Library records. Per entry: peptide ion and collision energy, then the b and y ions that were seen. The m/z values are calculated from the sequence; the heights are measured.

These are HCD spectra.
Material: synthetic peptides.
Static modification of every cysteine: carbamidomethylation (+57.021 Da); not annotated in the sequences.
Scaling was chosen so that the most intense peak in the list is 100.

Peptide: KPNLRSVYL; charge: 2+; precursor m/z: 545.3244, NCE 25
132.10(6) (y1)
226.15(8) (b2)
295.17(20) (y2)
340.20(2) (b3)
348.71(1) (b6^2+)
375.73(2) (y6^2+)
398.25(15) (b7^2+)
453.28(2) (b4)
479.78(49) (b8^2+)
481.28(43) (y8^2+)
609.38(2) (b5)
637.37(4) (y5)
750.45(5) (y6)
795.48(11) (b7)
864.49(23) (y7)
958.55(4) (b8)
961.55(100) (y8)

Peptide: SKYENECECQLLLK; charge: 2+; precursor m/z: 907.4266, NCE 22
147.11(46) (y1)
216.13(93) (b2)
260.20(98) (y2)
373.28(63) (y3)
379.20(41) (b3)
486.36(24) (y4)
508.24(54) (b4)
614.42(10) (y5)
622.28(20) (b5)
653.81(8) (y10^2+)
664.75(13) (b10^2+)
721.29(54) (b11^2+)
751.33(41) (b6)
774.45(37) (y6)
777.83(64) (b12^2+)
799.86(100) (y12^2+)
834.37(60) (b13^2+)
863.91(13) (y13^2+)
903.50(34) (y7)
911.36(15) (b7)
1063.53(74) (y8)
1192.57(32) (y9)
1200.43(7) (b9)
1306.61(61) (y10)
1328.49(13) (b10)
1435.66(48) (y11)
1441.57(34) (b11)
1554.66(51) (b12)
1598.72(75) (y12)
1667.74(31) (b13)

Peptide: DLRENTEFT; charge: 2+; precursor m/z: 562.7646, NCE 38
120.07(47) (y1)
229.12(7) (b2)
267.13(35) (y2)
365.18(5) (b6^2+)
385.22(9) (b3)
497.22(2) (y4)
514.26(7) (b4)
611.27(3) (y5)
628.30(19) (b5)
729.35(28) (b6)
858.40(100) (b7)
1005.46(7) (b8)

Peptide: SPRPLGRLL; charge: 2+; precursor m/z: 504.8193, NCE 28
132.10(25) (y1)
245.19(13) (y2)
341.19(36) (b3)
382.73(57) (b7^2+)
412.78(23) (y7^2+)
439.27(14) (b8^2+)
461.30(11) (y8^2+)
668.45(100) (y6)